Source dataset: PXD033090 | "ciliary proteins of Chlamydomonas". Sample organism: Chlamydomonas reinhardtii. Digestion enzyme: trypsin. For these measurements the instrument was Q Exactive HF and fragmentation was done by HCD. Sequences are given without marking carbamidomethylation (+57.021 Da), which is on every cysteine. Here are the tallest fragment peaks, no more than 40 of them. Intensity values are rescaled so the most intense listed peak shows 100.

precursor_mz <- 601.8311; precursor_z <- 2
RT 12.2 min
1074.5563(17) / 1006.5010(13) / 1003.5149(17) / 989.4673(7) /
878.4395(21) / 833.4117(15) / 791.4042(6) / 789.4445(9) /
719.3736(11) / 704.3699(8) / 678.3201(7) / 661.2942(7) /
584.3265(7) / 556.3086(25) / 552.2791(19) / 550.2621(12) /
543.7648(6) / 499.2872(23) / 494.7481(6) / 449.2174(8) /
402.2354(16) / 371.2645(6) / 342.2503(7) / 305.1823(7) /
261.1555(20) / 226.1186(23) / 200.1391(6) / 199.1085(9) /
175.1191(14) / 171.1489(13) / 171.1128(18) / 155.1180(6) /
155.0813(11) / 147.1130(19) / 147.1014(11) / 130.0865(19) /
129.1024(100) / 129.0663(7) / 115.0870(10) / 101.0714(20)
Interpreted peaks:
147.1130  y1+ +K
305.1823  y3+ +GT
402.2354  y4+ +P
499.2872  y5+ +P
556.3086  y6+ +G
719.3736  y7+ +Y
833.4117  y8+ +N
1003.5149  y10+ +GI
1074.5563  y11+ +A
200.1391  b2+ +KA
704.3699  b7+
129.1024  y1-H2O+
130.0865  y1-NH3+
Peptide call: KAGINYGPPGTK (confidence 99%)
PTMs: none
Theoretical neutral mass: 1201.6455 Da
Mass error: +1.8 ppm
Intensity explained: 48%
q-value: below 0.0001
Protein: PLD phosphodiesterase domain-containing protein (CHLRE_03g145127v5, A0A2K3DV97)
Position in protein: 2422-2433
Precursor neutral mass: 1201.648 Da
Another precursor seems to contribute: TPQSLQTGMNK, charge 2, m/z 602.81; its peaks: b2+ 199.1085, y2+ 261.1555, y4+ 449.2174, y5+ 550.2621, y6+ 678.3201, y7+ 791.4042, y8+ 878.4395, y9+ 1006.5010